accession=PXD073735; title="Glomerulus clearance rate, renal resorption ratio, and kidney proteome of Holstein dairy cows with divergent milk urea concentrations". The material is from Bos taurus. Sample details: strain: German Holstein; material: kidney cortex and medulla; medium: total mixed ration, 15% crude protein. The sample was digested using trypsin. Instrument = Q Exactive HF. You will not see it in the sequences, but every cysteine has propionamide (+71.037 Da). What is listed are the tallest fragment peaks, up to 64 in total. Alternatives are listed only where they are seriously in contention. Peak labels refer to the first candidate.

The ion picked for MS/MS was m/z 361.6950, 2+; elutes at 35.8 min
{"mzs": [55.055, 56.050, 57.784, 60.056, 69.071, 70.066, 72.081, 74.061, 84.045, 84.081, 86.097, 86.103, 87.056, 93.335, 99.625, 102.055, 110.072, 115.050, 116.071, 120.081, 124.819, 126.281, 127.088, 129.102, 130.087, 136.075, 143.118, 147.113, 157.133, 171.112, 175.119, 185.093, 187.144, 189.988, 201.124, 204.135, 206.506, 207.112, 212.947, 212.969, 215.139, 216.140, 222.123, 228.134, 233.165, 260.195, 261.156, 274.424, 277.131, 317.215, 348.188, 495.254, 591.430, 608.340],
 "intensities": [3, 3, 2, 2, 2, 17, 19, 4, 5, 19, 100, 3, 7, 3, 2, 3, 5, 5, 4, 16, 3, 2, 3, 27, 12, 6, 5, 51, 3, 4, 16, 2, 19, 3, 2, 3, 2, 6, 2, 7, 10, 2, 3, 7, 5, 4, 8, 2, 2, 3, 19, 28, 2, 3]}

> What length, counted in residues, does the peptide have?
Length: 8 residues.

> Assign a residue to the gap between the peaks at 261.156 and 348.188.
The match is serine (S): gap 87.032, residue mass 87.032.

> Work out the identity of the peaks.
84.081 -> K-NH3 immonium | 86.097 -> L/I immonium | 87.056 -> a2 | 115.050 -> b2 | 120.081 -> F immonium | 129.102 -> y1-H2O | 130.087 -> y1-NH3 | 143.118 -> internal-GL-CO | 147.113 -> y1 | 171.112 -> internal-GL | 204.135 -> y2 | 228.134 -> b3 | 261.156 -> y3 | 348.188 -> y4 | 495.254 -> y5 | 608.340 -> y6

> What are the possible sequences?
1. GGLFSGGK, high, 99%

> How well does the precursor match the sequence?
From the calculated m/z, 361.6952, an error of -0.6 ppm follows.

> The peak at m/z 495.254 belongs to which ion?
Ion: y5. m/z: 495.254. Corresponds to the last 5 residues (FSGGK), charge 1+.

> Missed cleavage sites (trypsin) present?
It has none.

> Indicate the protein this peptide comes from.
WASH complex subunit 2A (WASHC2A, F1MTG3), residues 358 to 365.